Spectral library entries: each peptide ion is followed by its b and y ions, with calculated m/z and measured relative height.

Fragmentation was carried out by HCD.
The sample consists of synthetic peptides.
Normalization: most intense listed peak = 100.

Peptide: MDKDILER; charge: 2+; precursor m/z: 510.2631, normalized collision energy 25
x=175.119, y=31, id=y1
x=247.075, y=15, id=b2
x=304.162, y=10, id=y2
x=375.170, y=6, id=b3
x=387.229, y=97, id=y6^2+
x=417.246, y=29, id=y3
x=444.743, y=72, id=y7^2+
x=490.197, y=20, id=b4
x=530.330, y=38, id=y4
x=603.281, y=10, id=b5
x=645.357, y=100, id=y5
x=716.365, y=5, id=b6
x=773.452, y=39, id=y6
x=845.407, y=14, id=b7
x=888.479, y=40, id=y7

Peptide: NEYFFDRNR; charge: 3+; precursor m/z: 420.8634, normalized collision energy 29
x=175.119, y=5, id=y1
x=223.135, y=21, id=y3^2+
x=244.093, y=4, id=b2
x=280.649, y=6, id=y4^2+
x=289.162, y=3, id=y2
x=354.183, y=34, id=y5^2+
x=427.717, y=100, id=y6^2+
x=445.263, y=2, id=y3
x=509.249, y=50, id=y7^2+
x=573.770, y=11, id=y8^2+

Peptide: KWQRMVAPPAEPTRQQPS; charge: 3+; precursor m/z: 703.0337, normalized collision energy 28
x=203.103, y=37, id=y2
x=407.214, y=20, id=y7^2+
x=415.229, y=7, id=b6^2+
x=450.747, y=21, id=b7^2+
x=499.274, y=50, id=b8^2+
x=547.800, y=11, id=b9^2+
x=555.781, y=9, id=y10^2+
x=583.319, y=20, id=b10^2+
x=604.307, y=100, id=y11^2+
x=615.321, y=3, id=y5
x=639.826, y=4, id=y12^2+
x=647.840, y=30, id=b11^2+
x=716.369, y=3, id=y6
x=813.421, y=61, id=y7
x=824.941, y=3, id=b14^2+
x=829.450, y=7, id=b6
x=888.970, y=6, id=b15^2+
x=896.960, y=9, id=y16^2+
x=900.487, y=64, id=b7
x=942.464, y=11, id=y8
x=952.999, y=27, id=b16^2+
x=989.999, y=14, id=y17^2+
x=997.540, y=3, id=b8
x=1013.501, y=11, id=y9
x=1110.554, y=26, id=y10
x=1165.630, y=3, id=b10
x=1207.607, y=7, id=y11
x=1278.644, y=3, id=y12
x=1294.672, y=4, id=b11

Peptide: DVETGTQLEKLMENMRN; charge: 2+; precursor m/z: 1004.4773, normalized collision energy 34
x=133.061, y=6, id=y1
x=215.103, y=100, id=b2
x=289.162, y=15, id=y2
x=344.145, y=58, id=b3
x=420.202, y=21, id=y3
x=445.193, y=25, id=b4
x=502.214, y=11, id=b5
x=534.245, y=52, id=y4
x=603.262, y=20, id=b6
x=639.321, y=6, id=y10^2+
x=663.288, y=48, id=y5
x=703.350, y=9, id=y11^2+
x=731.321, y=12, id=b7
x=753.874, y=15, id=y12^2+
x=782.385, y=25, id=y13^2+
x=794.328, y=94, id=y6
x=832.908, y=48, id=y14^2+
x=844.405, y=12, id=b8
x=897.430, y=26, id=y15^2+
x=907.412, y=87, id=y7
x=938.451, y=22, id=b16^2+
x=946.964, y=11, id=y16^2+
x=973.447, y=8, id=b9
x=1035.507, y=64, id=y8
x=1164.550, y=62, id=y9
x=1214.626, y=11, id=b11
x=1277.634, y=39, id=y10
x=1405.693, y=13, id=y11
x=1506.740, y=4, id=y12
x=1563.762, y=8, id=y13

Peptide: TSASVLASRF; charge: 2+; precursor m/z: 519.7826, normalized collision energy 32
x=166.086, y=2, id=y1
x=189.087, y=32, id=b2
x=260.124, y=7, id=b3
x=297.174, y=2, id=y5^2+
x=322.187, y=3, id=y2
x=347.156, y=11, id=b4
x=409.219, y=18, id=y3
x=446.225, y=2, id=b5
x=480.257, y=61, id=y4
x=593.341, y=100, id=y5
x=692.409, y=30, id=y6
x=779.441, y=52, id=y7
x=850.478, y=43, id=y8
x=937.510, y=7, id=y9

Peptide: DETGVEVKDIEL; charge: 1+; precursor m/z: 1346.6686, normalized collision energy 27
x=346.124, y=2, id=b3
x=403.146, y=6, id=b4
x=502.214, y=14, id=b5
x=617.350, y=47, id=y5
x=631.257, y=32, id=b6
x=716.419, y=27, id=y6
x=730.325, y=35, id=b7
x=845.461, y=14, id=y7
x=858.420, y=8, id=b8
x=944.530, y=2, id=y8
x=973.447, y=66, id=b9
x=1001.551, y=5, id=y9
x=1086.531, y=100, id=b10
x=1102.599, y=9, id=y10
x=1215.574, y=60, id=b11
x=1231.642, y=12, id=y11

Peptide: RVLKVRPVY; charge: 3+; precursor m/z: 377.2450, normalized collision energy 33
x=182.081, y=91, id=y1
x=249.182, y=1, id=b4^2+
x=256.177, y=97, id=b2
x=281.150, y=6, id=y2
x=298.716, y=13, id=b5^2+
x=369.261, y=80, id=b3
x=376.766, y=59, id=b6^2+
x=378.202, y=15, id=y3
x=381.237, y=3, id=y6^2+
x=425.293, y=64, id=b7^2+
x=474.827, y=74, id=b8^2+
x=497.356, y=51, id=b4
x=534.303, y=53, id=y4
x=596.424, y=7, id=b5
x=633.372, y=100, id=y5
x=761.467, y=17, id=y6
x=874.551, y=2, id=y7

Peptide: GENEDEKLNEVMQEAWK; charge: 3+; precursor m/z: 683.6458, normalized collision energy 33
x=147.113, y=29, id=y1
x=187.071, y=48, id=b2
x=301.114, y=8, id=b3
x=333.192, y=41, id=y2
x=396.689, y=7, id=y6^2+
x=404.229, y=26, id=y3
x=533.272, y=30, id=y4
x=545.184, y=3, id=b5
x=661.330, y=38, id=y5
x=674.226, y=3, id=b6
x=688.356, y=14, id=y11^2+
x=752.877, y=9, id=y12^2+
x=792.371, y=100, id=y6
x=810.390, y=15, id=y13^2+
x=874.912, y=8, id=y14^2+
x=891.439, y=35, id=y7
x=915.405, y=9, id=b8
x=931.933, y=23, id=y15^2+
x=1020.482, y=19, id=y8
x=1029.448, y=3, id=b9
x=1134.525, y=29, id=y9
x=1158.491, y=12, id=b10
x=1247.609, y=16, id=y10

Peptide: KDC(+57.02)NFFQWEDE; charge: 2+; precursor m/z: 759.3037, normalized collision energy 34
x=148.060, y=61, id=y1
x=244.129, y=7, id=b2
x=263.087, y=100, id=y2
x=333.139, y=3, id=b5^2+
x=392.130, y=8, id=y3
x=404.160, y=8, id=b3
x=406.673, y=3, id=b6^2+
x=518.203, y=11, id=b4
x=563.742, y=6, id=b8^2+
x=578.209, y=13, id=y4
x=628.264, y=2, id=b9^2+
x=665.271, y=39, id=b5
x=706.268, y=4, id=y5
x=812.340, y=30, id=b6
x=940.398, y=52, id=b7
x=1126.477, y=14, id=b8
x=1255.520, y=5, id=b9
x=1370.547, y=2, id=b10

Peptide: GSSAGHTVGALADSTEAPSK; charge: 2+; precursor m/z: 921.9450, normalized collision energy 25
x=331.198, y=100, id=y3
x=402.235, y=43, id=y4
x=497.210, y=40, id=b6
x=531.277, y=4, id=y5
x=598.258, y=34, id=b7
x=697.326, y=49, id=b8
x=719.357, y=23, id=y7
x=721.331, y=3, id=b16^2+
x=742.373, y=45, id=y15^2+
x=754.348, y=8, id=b9
x=756.850, y=4, id=b17^2+
x=770.884, y=24, id=y16^2+
x=806.402, y=15, id=y17^2+
x=825.385, y=16, id=b10
x=834.384, y=15, id=y8
x=849.918, y=22, id=y18^2+
x=905.421, y=26, id=y9
x=938.469, y=23, id=b11
x=1009.506, y=16, id=b12
x=1018.505, y=23, id=y10
x=1089.542, y=13, id=y11
x=1124.533, y=20, id=b13
x=1146.564, y=97, id=y12
x=1211.565, y=4, id=b14
x=1245.632, y=44, id=y13
x=1346.680, y=56, id=y14
x=1441.655, y=32, id=b16
x=1483.739, y=7, id=y15
x=1512.693, y=67, id=b17
x=1540.760, y=7, id=y16

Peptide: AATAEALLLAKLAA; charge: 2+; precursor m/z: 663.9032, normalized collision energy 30
x=143.081, y=40, id=b2
x=244.129, y=56, id=b3
x=315.166, y=25, id=b4
x=444.209, y=48, id=b5
x=515.246, y=52, id=b6
x=586.392, y=100, id=y6
x=628.330, y=70, id=b7
x=699.476, y=63, id=y7
x=741.414, y=49, id=b8
x=812.560, y=37, id=y8
x=883.598, y=66, id=y9
x=1012.640, y=32, id=y10
x=1053.630, y=56, id=b11
x=1083.677, y=24, id=y11

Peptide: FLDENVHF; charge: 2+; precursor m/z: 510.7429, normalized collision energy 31
x=166.086, y=15, id=y1
x=261.160, y=20, id=b2
x=303.145, y=89, id=y2
x=376.187, y=4, id=b3
x=402.214, y=8, id=y3
x=516.257, y=6, id=y4
x=645.299, y=15, id=y5
x=760.326, y=100, id=y6
x=873.410, y=28, id=y7